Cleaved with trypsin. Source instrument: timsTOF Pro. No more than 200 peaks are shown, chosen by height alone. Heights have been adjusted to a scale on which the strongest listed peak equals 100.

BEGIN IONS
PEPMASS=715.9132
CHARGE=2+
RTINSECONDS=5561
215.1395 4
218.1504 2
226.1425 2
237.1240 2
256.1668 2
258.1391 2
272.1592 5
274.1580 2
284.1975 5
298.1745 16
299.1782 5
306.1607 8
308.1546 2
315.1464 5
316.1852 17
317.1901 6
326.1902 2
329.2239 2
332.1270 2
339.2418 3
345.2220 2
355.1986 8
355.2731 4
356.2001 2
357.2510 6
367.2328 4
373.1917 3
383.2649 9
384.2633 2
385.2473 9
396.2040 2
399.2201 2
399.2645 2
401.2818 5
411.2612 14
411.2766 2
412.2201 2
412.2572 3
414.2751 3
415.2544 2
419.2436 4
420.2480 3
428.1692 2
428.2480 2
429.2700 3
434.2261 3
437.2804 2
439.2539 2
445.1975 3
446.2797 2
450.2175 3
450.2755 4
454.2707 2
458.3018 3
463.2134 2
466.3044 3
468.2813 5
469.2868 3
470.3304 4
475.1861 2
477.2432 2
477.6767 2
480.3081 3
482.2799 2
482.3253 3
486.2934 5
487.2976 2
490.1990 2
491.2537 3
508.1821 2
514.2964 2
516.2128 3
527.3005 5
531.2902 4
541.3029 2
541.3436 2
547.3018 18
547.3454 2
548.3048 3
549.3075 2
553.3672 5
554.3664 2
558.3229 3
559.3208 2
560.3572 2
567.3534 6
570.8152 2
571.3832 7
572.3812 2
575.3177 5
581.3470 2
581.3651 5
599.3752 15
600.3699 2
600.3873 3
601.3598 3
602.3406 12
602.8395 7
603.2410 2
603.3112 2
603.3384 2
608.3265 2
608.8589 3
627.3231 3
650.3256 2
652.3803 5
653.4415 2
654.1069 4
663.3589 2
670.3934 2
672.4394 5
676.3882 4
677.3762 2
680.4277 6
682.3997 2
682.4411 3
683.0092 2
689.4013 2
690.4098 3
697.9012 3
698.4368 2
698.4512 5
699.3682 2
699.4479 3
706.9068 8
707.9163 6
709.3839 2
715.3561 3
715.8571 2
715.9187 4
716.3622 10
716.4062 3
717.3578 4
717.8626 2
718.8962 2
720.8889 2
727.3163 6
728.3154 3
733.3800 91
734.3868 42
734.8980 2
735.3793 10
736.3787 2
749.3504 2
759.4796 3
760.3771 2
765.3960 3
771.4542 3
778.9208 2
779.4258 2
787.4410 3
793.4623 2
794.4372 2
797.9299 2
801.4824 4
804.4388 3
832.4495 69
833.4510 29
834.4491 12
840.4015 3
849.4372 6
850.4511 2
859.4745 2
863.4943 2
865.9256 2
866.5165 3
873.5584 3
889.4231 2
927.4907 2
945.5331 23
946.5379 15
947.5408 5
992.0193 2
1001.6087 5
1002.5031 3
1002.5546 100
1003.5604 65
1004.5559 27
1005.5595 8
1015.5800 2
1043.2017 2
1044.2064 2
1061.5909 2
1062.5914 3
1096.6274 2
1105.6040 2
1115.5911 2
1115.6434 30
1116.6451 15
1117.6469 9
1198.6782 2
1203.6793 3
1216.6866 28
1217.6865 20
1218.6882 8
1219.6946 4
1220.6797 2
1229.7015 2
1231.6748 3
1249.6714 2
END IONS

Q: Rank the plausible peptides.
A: TLTLGLVWQIMR
P(correct): 99%
Could also be: none

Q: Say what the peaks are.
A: 306.16 [y2 +MR], 419.24 [y3 +I], 547.30 [y4 +Q], 733.38 [y5 +W], 832.45 [y6 +V], 945.53 [y7 +L], 1002.55 [y8 +G], 1115.64 [y9 +L], 558.32 [y9^2+], 1216.69 [y10 +T], 215.14 [b2 +TL], 316.19 [b3 +T], 429.27 [b4 +L], 486.29 [b5 +G], 599.38 [b6 +L], 698.45 [b7 +V], 1198.68 [y10-H2O], 298.17 [b3-H2O], 411.26 [b4-H2O], 468.28 [b5-H2O], 581.37 [b6-H2O], 680.43 [b7-H2O], 866.52 [b8-H2O], 571.38 [a6], 706.91 [precursor-H2O^2+], 272.16 [TLG internal], 284.20 [LGL internal], 315.15 [WQ internal], 373.19 [QIM internal], 383.26 [LGLV internal], 385.25 [LTLG internal], 527.30 [LVWQ internal], 299.18 [b3-H2O 13C], 317.19 [b3 13C], 469.29 [b5-H2O 13C], 487.30 [b5 13C], 548.30 [y4 13C], 572.38 [a6 13C], 699.45 [b7 13C], 734.39 [y5 13C], 833.45 [y6 13C], 834.45 [y6 13C2], 946.54 [y7 13C], 947.54 [y7 13C2], 1003.56 [y8 13C], 1004.56 [y8 13C2], 1005.56 [y8 13C3], 1116.65 [y9 13C], 1117.65 [y9 13C2], 1217.69 [y10 13C], 1218.69 [y10 13C2], 1219.69 [y10 13C3]

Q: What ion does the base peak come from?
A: The signal at m/z 1002.5546 is annotated y8: the last 8 residues (GLVWQIMR), charge 1+.

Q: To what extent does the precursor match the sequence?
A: m/z (calc) = 715.9130; error = +0.2 ppm.

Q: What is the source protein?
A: Fimbrin (XAT740_LOCUS20357, A0A814S333, Adineta ricciae), residues 530 to 541; it is shared, with other genes numbering 16.